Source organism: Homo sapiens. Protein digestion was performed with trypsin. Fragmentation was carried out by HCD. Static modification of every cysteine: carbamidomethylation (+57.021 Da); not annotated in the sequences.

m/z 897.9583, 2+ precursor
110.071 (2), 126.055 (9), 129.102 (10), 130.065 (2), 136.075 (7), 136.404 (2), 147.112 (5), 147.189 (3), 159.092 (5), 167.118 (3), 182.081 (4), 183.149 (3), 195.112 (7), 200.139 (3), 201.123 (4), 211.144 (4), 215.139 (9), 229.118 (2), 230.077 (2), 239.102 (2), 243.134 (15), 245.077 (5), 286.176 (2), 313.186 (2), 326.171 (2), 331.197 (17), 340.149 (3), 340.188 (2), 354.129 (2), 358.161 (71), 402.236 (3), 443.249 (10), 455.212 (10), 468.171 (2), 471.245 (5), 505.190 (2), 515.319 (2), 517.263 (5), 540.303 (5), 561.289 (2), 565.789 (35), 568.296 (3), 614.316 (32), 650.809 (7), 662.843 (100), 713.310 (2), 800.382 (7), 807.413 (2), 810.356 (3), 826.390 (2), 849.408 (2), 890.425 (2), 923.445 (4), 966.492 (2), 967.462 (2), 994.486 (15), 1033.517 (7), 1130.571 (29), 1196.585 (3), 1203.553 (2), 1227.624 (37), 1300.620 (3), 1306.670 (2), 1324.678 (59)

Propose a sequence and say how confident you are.
* LEDLPPPPEYELAPSK	99%

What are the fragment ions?
147.112 [y1], 331.197 [y3], 402.236 [y4], 515.319 [y5], 1033.517 [y9], 517.263 [y9(2+)], 1130.571 [y10], 565.789 [y10(2+)], 1227.624 [y11], 614.316 [y11(2+)], 1324.678 [y12], 662.843 [y12(2+)], 243.134 [b2], 358.161 [b3], 471.245 [b4], 568.296 [b5], 129.102 [y1-H2O], 313.186 [y3-H2O], 1306.670 [y12-H2O], 340.149 [b3-H2O], 215.139 [a2], 443.249 [a4], 540.303 [a5], 167.118 [int(PP-CO)], 183.149 [int(LP-CO)], 195.112 [int(PP)], 201.123 [int(DL-CO)], 211.144 [int(LP)], 229.118 [int(DL)], 245.077 [int(ED)], 326.171 [int(DLP)], 455.212 [int(EDLP)], 713.310 [int(PPPEYE)], 136.075 [Y immonium]